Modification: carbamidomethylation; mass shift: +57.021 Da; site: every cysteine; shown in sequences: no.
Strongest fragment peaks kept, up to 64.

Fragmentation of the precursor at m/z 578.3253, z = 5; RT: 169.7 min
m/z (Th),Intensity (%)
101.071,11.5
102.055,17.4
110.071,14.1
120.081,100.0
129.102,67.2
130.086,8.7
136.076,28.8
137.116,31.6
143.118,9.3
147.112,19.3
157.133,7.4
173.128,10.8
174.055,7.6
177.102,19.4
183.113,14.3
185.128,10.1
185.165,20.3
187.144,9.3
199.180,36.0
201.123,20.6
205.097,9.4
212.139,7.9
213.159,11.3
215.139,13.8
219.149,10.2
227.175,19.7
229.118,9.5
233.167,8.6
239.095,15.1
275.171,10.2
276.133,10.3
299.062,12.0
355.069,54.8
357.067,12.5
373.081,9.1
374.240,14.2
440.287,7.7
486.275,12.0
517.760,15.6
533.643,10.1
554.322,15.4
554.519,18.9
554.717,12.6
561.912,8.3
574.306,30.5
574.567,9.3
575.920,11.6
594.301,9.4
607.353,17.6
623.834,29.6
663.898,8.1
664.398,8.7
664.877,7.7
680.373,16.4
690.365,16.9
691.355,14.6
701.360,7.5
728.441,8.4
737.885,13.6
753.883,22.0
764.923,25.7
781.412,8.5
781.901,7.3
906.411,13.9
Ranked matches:
1) KM(+15.99)PLPLKLFEISDIVIKDSNTDVGAK (prob. 99%)
Modifications: oxidation on M2; Elemental formula: C130H219N31O40S; Error: +4.3 ppm; Share of listed intensity explained: 44%; Source protein: Phenylalanine--tRNA ligase beta subunit (FARSB, Q9NSD9); Location: 467-492; Species: Homo sapiens; Order not shown by the fragments: K1-M2, P3-L4, P5-E10, D18-D22, G24-A25
What each peak is:
102.055 → immonium E
120.081 → immonium F
129.102 → y1-H2O
130.086 → y1-NH3
147.112 → y1
201.123 → y2-NH3
212.139 → b2-CH4SO
275.171 → y3
276.133 → b2
374.240 → y4
486.275 → b4
517.760 → y10++
574.306 → y11++
607.353 → b10++
623.834 → y12++
663.898 → b11++
664.398 → b11++ isotope
680.373 → y13++
737.885 → y14++
764.923 → b13++
781.412 → y15++
906.411 → y9

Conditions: The sample under study is from Homo sapiens. Conditions of this sample: material: prostate tissue (FFPE radical prostatectomy); extract: whole cell protein extract, SAX fractionated; method: Super-SILAC spike-in reference, Q Exactive. Digestion enzyme: trypsin. Ion dissociation was performed by HCD.